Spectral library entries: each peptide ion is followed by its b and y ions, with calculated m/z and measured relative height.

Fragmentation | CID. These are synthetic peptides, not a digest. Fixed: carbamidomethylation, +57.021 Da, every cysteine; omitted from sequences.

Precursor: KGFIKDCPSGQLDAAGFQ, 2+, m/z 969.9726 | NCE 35
294.1448 1 y2
333.1921 1 b3
351.1663 1 y3
422.2034 4 y4
446.2762 11 b4
493.2405 10 y5
574.3712 8 b5
608.2675 3 y6
609.8004 2 b11(2+)
666.3425 2 b12(2+)
689.3981 20 b6
721.3515 9 y7
723.8559 11 b13(2+)
747.3381 2 y14(2+)
759.3745 13 b14(2+)
794.8931 43 b15(2+)
803.8801 2 y15(2+)
823.4037 20 b16(2+)
849.4101 21 y8
877.4143 4 y16(2+)
896.9380 100 b17(2+)
906.4316 22 y9
946.4815 4 b8
1033.5135 7 b9
1090.5164 22 y11
1218.5936 13 b11
1250.5470 20 y12
1331.6776 17 b12
1365.5740 4 y13
1446.7046 36 b13
1493.6689 6 y14
1517.7417 11 b14
1588.7788 4 b15
1606.7529 1 y15
1645.8003 2 b16
1792.8687 2 b17
1810.8429 2 y17

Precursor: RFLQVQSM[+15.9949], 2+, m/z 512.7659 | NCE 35
166.0532 20 y1
253.0853 68 y2
304.1768 4 b2
381.1439 42 y3
417.2609 24 b3
430.2429 9 b7(2+)
480.2122 53 y4
545.3195 52 b4
608.2708 14 y5
644.3879 76 b5
721.3549 3 y6
772.4464 100 b6
859.4785 37 b7

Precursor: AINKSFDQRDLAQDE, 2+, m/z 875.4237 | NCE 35
299.1714 2 b3
391.1460 3 y3
427.2664 5 b4
462.1831 2 y4
514.2984 4 b5
530.7803 1 b9(2+)
545.2440 1 y9(2+)
575.2672 6 y5
588.2938 4 b10(2+)
618.7782 2 y10(2+)
644.8359 3 b11(2+)
661.3668 3 b6
662.2942 1 y11(2+)
680.3544 5 b12(2+)
690.2941 2 y6
726.3417 13 y12(2+)
744.3837 27 b13(2+)
776.3937 80 b7
783.3632 28 y13(2+)
801.8972 100 b14(2+)
839.9052 5 y14(2+)
846.3952 9 y7
904.4523 2 b8
974.4537 79 y8
1060.5535 6 b9
1089.4807 12 y9
1175.5803 20 b10
1236.5491 15 y10
1288.6644 15 b11
1323.5812 34 y11
1359.7015 16 b12
1451.6761 2 y12
1565.7190 1 y13

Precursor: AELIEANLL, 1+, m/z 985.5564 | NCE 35
314.1711 3 b3
427.2551 2 b4
556.2977 5 b5
559.3086 6 y5
627.3348 11 b6
672.3926 3 y6
741.3777 23 b7
785.4767 2 y7
854.4618 100 b8

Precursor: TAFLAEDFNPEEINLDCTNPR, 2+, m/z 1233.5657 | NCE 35
386.2146 3 y3
487.2623 4 y4
504.2816 2 b5
616.2904 1 y10(2+)
633.3243 4 b6
647.2930 19 y5
748.3512 7 b7
762.3199 28 y6
859.8938 2 y14(2+)
875.4040 18 y7
895.4196 10 b8
917.4072 1 y15(2+)
981.9285 3 y16(2+)
989.4469 82 y8
1009.4625 21 b9
1017.4471 4 y17(2+)
1073.9891 3 y18(2+)
1102.5310 36 y9
1106.5153 3 b10
1147.5233 9 y19(2+)
1183.0419 4 y20(2+)
1360.6162 4 y11
1364.6005 11 b12
1457.6689 100 y12
1477.6846 25 b13
1571.7118 31 y13
1591.7275 5 b14
1704.8115 8 b15
1718.7803 6 y14
1819.8385 4 b16
1833.8073 7 y15
1962.8499 4 y16
1979.8691 1 b17

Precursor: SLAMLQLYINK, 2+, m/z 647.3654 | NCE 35
201.1234 9 b2
261.1557 26 y2
272.1605 22 b3
374.2398 53 y3
389.7265 3 y6(2+)
403.2010 15 b4
446.2686 3 y7(2+)
511.7888 2 y8(2+)
516.2850 46 b5
537.3031 100 y4
547.3074 34 y9(2+)
603.8494 6 y10(2+)
757.4277 57 b7
778.4457 47 y6
891.5298 37 y7
920.4910 36 b8
1022.5703 22 y8
1033.5751 34 b9
1093.6074 36 y9
1147.6180 16 b10

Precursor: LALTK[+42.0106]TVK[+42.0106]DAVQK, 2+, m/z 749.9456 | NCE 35
275.1714 16 y2
298.2125 2 b3
374.2398 23 y3
385.2445 3 b7(2+)
399.2602 6 b4
445.2769 23 y4
470.2973 1 b8(2+)
527.8108 1 b9(2+)
550.8192 7 y9(2+)
560.3038 69 y5
563.3293 3 b10(2+)
569.3657 24 b5
601.3430 31 y10(2+)
612.8635 3 b11(2+)
657.8850 62 y11(2+)
670.4134 9 b6
693.4036 7 y12(2+)
730.4094 74 y6
769.4818 10 b7
829.4778 38 y7
930.5255 100 y8
939.5873 31 b8
1054.6143 22 b9
1100.6310 35 y9
1125.6514 33 b10
1201.6787 23 y10
1224.7198 43 b11
1314.7627 3 y11
1352.7784 32 b12

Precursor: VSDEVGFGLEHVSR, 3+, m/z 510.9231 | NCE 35
187.1077 6 b2
262.1510 1 y2
302.1347 2 b3
370.7061 1 y6(2+)
399.2169 5 y7(2+)
431.1772 8 b4
472.7511 6 y8(2+)
498.2783 5 y4
501.2618 52 y9(2+)
530.2457 5 b5
550.7960 27 y10(2+)
615.3173 13 y11(2+)
627.3209 3 y5
672.8307 100 y12(2+)
716.3468 59 y13(2+)
797.4265 1 y7

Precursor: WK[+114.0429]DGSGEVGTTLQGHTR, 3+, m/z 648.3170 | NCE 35
215.1159 1 b2(2+)
276.1666 6 y2
299.6564 2 y5(2+)
301.1401 2 b4(2+)
356.1985 5 y6(2+)
373.1668 3 b6(2+)
406.7223 4 y7(2+)
413.2256 11 y3
429.2245 16 b2
437.6881 2 b7(2+)
457.2462 8 y8(2+)
470.2470 36 y4
485.7569 16 y9(2+)
487.2223 5 b8(2+)
515.7331 3 b9(2+)
535.2911 21 y10(2+)
544.2514 10 b3
566.2569 6 b10(2+)
598.3056 41 y5
599.8124 4 y11(2+)
601.2729 14 b4
616.7808 13 b11(2+)
628.3231 9 y12(2+)
671.8391 4 y13(2+)
673.3228 1 b12(2+)
688.3049 4 b5
700.3499 15 y14(2+)
711.3896 20 y6
737.3521 5 b13(2+)
745.3264 2 b6
757.8633 100 y15(2+)
765.8628 1 b14(2+)
812.4373 17 y7
834.3923 10 b15(2+)
874.3690 21 b7
878.9323 9 y16(2+)
884.9161 11 b16(2+)
913.4850 5 y8
970.5065 15 y9
973.4374 9 b8
1030.4589 4 b9
1069.5748 3 y10
1131.5065 2 b10
1232.5542 1 b11
1345.6383 1 b12

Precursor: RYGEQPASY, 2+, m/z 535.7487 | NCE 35
182.0812 22 y1
269.1132 39 y2
320.1717 2 b2
366.1772 4 b6(2+)
401.6957 9 b7(2+)
437.2031 90 y4
445.2118 58 b8(2+)
506.2358 8 b4
565.2617 5 y5
634.2944 100 b5
751.3257 1 y7
802.3842 62 b7
889.4163 50 b8

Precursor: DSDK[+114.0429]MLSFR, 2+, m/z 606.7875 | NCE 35
175.1190 2 y1
318.0932 2 b3
322.1874 26 y2
409.2194 99 y3
446.1975 3 b7(2+)
448.2446 24 y6(2+)
505.7580 29 y7(2+)
519.7317 2 b8(2+)
522.3035 51 y4
549.2740 100 y8(2+)
560.2311 17 b4
653.3439 51 y5
691.2715 17 b5
804.3557 47 b6
891.3876 13 b7
895.4818 8 y6
1010.5088 5 y7
1038.4561 10 b8

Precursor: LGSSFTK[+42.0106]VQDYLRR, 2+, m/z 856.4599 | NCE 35
331.2201 1 y2
444.3041 2 y3
492.2453 2 b5
560.3171 4 y8(2+)
593.2930 3 b6
607.3674 100 y4
610.8409 5 y9(2+)
684.3751 7 y10(2+)
722.3944 6 y5
727.8912 12 y11(2+)
763.3985 7 b7
769.4041 2 b13(2+)
771.4072 14 y12(2+)
799.9179 25 y13(2+)
862.4669 5 b8
949.5214 4 y7
990.5255 4 b9
1105.5524 43 b10
1119.6270 2 y8
1220.6746 2 y9
1537.8009 23 b13

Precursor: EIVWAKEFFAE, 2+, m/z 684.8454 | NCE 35
219.0975 18 y2
243.1339 18 b2
342.2024 17 b3
366.1660 16 y3
385.6896 4 y6(2+)
421.2082 2 y7(2+)
428.7318 6 b7(2+)
502.2660 4 b8(2+)
513.2344 12 y4
514.2478 26 y8(2+)
528.2817 23 b4
563.7820 60 y9(2+)
575.8002 11 b9(2+)
599.3188 27 b5
611.3188 36 b10(2+)
620.3240 5 y10(2+)
642.2770 12 y5
727.4138 4 b6
770.3719 59 y6
841.4091 84 y7
856.4564 7 b7
1003.5247 31 b8
1027.4884 100 y8
1126.5568 42 y9
1150.5931 42 b9
1221.6302 19 b10

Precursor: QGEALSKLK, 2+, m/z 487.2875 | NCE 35
147.1128 15 y1
186.0873 15 b2
260.1969 24 y2
315.1299 30 b3
330.2262 33 y6(2+)
386.1670 45 b4
388.2918 21 y3
394.7475 33 y7(2+)
414.2347 30 b8(2+)
423.2582 24 y8(2+)
475.3239 100 y4
586.2831 6 b6
588.4079 52 y5
659.4450 79 y6
714.3781 15 b7
788.4876 33 y7
827.4622 55 b8
845.5091 30 y8